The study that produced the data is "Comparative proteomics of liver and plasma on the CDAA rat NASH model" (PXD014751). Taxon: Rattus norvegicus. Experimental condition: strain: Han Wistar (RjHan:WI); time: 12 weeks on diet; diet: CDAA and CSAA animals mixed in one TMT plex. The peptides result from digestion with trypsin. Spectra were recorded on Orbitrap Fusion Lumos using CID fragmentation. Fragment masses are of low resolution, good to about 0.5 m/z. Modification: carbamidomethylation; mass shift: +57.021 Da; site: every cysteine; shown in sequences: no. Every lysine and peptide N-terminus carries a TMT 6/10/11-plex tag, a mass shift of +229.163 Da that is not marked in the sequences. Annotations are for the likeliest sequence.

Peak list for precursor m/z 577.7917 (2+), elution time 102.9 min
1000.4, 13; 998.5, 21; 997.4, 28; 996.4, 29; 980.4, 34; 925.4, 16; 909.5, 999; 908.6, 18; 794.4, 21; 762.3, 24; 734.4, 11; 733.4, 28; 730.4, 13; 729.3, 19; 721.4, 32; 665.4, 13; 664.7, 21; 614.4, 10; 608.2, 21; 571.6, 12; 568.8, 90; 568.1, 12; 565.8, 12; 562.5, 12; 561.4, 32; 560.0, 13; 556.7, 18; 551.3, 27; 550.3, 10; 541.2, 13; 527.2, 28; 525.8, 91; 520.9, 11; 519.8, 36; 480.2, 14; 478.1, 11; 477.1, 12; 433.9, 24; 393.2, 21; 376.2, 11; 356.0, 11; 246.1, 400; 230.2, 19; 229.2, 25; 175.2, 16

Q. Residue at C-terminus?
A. Arginine [R].

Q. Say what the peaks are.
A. y2-NH3 (229.2), y2 (246.1), b1 (393.2), b3 (551.3), parent-H2O++ (568.8), b4 (608.2), y7 (762.3), b5 (794.4), b6 (909.5), b7 (980.4)

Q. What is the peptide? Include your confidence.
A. YSAGWDAR, probability 99%

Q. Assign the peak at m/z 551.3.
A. For m/z 551.3, the assignment is b3: the first 3 residues (YSA), charge 1+.

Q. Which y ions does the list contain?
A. y2 and y7.

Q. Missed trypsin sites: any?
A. No, none.

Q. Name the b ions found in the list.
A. b1, b3, b4, b5, b6 and b7.